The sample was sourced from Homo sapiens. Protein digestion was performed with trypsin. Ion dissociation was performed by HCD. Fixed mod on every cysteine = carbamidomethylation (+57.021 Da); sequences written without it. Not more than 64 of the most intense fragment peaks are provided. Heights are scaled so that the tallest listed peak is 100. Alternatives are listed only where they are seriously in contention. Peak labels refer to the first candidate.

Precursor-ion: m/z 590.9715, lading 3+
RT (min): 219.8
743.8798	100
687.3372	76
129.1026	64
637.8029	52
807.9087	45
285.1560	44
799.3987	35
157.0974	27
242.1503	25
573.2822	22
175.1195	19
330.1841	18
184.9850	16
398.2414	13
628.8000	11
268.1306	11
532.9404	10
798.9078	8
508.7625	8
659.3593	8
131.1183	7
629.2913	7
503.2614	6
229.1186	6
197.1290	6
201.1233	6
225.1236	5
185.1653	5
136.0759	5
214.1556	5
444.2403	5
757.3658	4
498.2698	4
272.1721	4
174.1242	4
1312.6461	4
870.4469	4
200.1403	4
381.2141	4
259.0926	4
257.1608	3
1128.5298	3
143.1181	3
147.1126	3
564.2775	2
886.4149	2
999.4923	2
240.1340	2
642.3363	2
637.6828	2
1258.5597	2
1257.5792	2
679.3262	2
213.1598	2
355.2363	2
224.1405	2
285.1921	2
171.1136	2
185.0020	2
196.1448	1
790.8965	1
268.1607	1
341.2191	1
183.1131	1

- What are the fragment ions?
  a1 (129.1026), b1 (157.0974), y1 (175.1195), LV-CO internal (185.1653), VE-CO internal (201.1233), LV internal (213.1598), QL-CO internal (214.1556), VE internal (229.1186), QL internal (242.1503), a2 (257.1608), EE internal (259.0926), b2-NH3 (268.1306), b2 (285.1560), y5++ (330.1841), QLV internal (341.2191), b3-NH3 (381.2141), b3 (398.2414), y7++ (444.2403), y4 (503.2614), y8++ (508.7625), y9-H2O++ (564.2775), y9++ (573.2822), y10-H2O++ (628.8000), y10-NH3++ (629.2913), y10++ (637.8029), y5-NH3 (642.3363), y5 (659.3593), y11++ (687.3372), y12++ (743.8798), y6-NH3 (757.3658), y13-NH3++ (799.3987), y13++ (807.9087), y7-NH3 (870.4469), y8-NH3 (999.4923), y9-NH3 (1128.5298), y10-NH3 (1257.5792)

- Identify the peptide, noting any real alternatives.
  (carb)-IQLVEEELDRAQER
Confidence in the match: 0.99